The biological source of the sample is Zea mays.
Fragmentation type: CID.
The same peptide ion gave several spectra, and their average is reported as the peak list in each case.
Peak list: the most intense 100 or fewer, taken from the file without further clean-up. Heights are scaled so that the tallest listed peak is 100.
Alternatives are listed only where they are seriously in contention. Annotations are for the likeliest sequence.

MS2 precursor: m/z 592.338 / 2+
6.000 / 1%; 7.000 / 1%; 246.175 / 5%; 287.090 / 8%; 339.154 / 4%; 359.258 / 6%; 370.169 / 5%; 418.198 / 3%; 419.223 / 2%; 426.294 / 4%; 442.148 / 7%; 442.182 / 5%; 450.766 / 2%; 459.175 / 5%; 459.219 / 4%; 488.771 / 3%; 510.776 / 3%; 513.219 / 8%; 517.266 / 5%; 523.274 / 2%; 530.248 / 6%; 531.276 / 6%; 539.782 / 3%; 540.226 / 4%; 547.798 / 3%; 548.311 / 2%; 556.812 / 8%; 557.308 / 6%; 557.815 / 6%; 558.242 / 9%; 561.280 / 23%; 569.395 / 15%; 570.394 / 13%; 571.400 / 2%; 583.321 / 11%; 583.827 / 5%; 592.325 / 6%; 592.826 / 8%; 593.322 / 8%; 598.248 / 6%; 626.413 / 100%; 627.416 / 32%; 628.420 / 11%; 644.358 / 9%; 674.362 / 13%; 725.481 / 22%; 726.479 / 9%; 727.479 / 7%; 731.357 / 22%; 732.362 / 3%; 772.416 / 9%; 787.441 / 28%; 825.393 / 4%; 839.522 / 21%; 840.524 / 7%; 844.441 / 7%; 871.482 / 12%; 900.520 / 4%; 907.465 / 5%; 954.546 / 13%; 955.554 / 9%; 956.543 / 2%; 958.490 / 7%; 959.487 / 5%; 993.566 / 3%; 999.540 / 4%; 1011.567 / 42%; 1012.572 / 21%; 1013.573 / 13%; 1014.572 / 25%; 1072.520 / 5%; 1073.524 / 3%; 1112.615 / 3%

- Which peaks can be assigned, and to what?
  y2 246.18
int(GDN) 287.09
y3 359.26
b5-NH3 442.15
b5 459.18
a6 530.25
b6-H2O 540.23
y11++ 556.81
y11++ isotope 557.31
y11++ 2nd isotope 557.82
b6 558.24
y5 569.40
precursor-H2O++ 583.32
precursor-H2O++ isotope 583.83
precursor++ 592.33
precursor++ isotope 592.83
precursor++ 2nd isotope 593.32
y6 626.41
y6 isotope 627.42
y6 2nd isotope 628.42
y7 725.48
y7 isotope 726.48
y7 2nd isotope 727.48
b9 825.39
y8 839.52
y8 isotope 840.52
y9 954.55
y9 isotope 955.55
y9 2nd isotope 956.54
y10 1011.57
y10 isotope 1012.57
y10 2nd isotope 1013.57
y11 1112.62

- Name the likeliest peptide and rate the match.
  1) ATGDNVGPLLVK	99%

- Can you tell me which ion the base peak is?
  At m/z 626.413 the ion is y6, which denotes the last 6 residues (GPLLVK), charge 1+.

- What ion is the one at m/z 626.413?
  m/z 626.413 corresponds to y6, i.e. the last 6 residues (GPLLVK), charge 1+.

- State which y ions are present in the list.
  y2, y3, y5, y6, y7, y8, y9, y10 and y11.

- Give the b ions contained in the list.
  b5, b6 and b9.